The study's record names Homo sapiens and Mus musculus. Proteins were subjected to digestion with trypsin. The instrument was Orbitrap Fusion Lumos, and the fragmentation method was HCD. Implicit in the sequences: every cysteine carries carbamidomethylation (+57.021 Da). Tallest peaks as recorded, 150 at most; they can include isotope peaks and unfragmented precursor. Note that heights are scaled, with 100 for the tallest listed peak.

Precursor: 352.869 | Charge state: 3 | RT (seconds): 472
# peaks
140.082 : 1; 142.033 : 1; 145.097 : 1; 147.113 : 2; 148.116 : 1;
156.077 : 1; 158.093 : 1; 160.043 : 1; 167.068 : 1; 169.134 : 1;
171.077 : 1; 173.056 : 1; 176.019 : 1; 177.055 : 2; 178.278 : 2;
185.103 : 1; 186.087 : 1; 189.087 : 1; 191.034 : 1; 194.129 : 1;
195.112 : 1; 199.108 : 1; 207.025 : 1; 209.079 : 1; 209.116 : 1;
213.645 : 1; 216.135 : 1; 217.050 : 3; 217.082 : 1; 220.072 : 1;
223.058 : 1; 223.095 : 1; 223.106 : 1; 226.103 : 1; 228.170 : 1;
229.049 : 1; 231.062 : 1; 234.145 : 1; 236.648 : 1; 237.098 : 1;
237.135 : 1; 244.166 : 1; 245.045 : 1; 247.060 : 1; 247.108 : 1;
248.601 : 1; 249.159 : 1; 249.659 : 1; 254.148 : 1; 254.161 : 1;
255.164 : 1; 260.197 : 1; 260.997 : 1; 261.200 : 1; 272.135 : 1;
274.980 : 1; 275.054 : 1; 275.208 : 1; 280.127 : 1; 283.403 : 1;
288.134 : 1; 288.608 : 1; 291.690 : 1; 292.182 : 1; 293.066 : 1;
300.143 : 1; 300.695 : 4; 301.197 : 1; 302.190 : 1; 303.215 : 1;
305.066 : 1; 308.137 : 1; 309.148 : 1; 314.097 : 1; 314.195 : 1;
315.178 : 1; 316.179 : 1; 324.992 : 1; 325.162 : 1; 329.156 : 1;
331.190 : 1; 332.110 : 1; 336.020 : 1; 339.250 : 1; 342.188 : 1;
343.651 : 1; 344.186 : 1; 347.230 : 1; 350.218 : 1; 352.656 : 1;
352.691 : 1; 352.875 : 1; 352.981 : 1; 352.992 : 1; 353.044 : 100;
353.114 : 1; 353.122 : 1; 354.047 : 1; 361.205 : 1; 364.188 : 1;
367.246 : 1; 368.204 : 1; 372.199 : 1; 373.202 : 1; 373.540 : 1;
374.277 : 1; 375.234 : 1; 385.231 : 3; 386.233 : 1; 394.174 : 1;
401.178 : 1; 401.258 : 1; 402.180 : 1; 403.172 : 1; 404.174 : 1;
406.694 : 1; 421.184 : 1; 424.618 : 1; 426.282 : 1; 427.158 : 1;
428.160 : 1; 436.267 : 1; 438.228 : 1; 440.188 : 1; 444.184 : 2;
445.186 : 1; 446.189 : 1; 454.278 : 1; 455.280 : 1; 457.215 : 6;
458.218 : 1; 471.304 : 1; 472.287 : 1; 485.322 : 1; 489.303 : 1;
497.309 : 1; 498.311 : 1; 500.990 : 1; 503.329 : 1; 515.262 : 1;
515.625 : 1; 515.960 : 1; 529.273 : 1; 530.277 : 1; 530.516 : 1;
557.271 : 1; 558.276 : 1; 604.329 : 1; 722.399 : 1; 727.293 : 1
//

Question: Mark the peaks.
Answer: y1+ at 147.113, y2+ at 234.145, y3+ at 347.230, y4+ at 503.329, y5++ at 300.695, b2+ at 186.087, b3+ at 342.188, b4+ at 457.215, y2-H2O+ at 216.135, y4-H2O+ at 485.322, y5-H2O++ at 291.690, y5-NH3++ at 292.182, b3-NH3+ at 325.162, b4-NH3+ at 440.188, a2+ at 158.093, a3+ at 314.195, internal-PRL at 367.246, internal-PRLS at 454.278, y1+ 13C at 148.116, y5++ 13C at 301.197, internal-PRLS 13C at 455.280, b4+ 13C at 458.218

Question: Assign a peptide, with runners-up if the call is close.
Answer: NARDPRLSK (prob. 99%)

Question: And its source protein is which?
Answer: Regulator of G-protein signaling 12 (RGS12, O14924, Homo sapiens), residues 1158 to 1166.

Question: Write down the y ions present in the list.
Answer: y1, y2, y3, y4 and y5.

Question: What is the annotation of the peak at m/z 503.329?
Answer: The annotation at m/z 503.329 is y4+, which stands for the last 4 residues (RLSK), charge 1+.